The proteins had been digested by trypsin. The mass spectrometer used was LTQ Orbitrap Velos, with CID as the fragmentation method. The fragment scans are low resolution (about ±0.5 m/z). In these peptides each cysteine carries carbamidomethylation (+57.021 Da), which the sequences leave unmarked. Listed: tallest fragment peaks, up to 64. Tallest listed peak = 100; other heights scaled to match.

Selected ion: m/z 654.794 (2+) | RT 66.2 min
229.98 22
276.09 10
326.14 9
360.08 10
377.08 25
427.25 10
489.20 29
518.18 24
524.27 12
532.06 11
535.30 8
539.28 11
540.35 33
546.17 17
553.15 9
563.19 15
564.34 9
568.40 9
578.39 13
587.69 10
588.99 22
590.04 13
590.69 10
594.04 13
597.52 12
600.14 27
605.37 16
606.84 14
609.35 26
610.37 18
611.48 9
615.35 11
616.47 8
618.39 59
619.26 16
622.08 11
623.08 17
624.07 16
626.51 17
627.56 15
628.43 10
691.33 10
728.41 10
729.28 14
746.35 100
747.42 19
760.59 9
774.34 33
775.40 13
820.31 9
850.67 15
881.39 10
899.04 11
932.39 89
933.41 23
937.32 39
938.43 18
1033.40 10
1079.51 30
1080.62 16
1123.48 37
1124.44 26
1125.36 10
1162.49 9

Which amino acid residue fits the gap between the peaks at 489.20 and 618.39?
Difference 129.19, in line with glutamate (E) (residue mass 129.04).

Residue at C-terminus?
That is lysine (K).

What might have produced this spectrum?
DNFWQENVEK
Confidence: 99%

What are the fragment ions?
{"y6": 746.35, "y7": 932.39, "y5": 618.39, "y8 2+": 540.35, "y8": 1079.51, "y4": 489.20, "b3": 377.08, "y7 iso1": 933.41, "b2": 229.98, "y6 iso1": 747.42, "b4-NH3": 546.17, "y8 iso1": 1080.62, "y5 iso1": 619.26, "b4": 563.19, "y6-NH3": 729.28, "b3-NH3": 360.08, "b8": 1033.40, "b5": 691.33, "y2": 276.09, "b6": 820.31, "b9": 1162.49}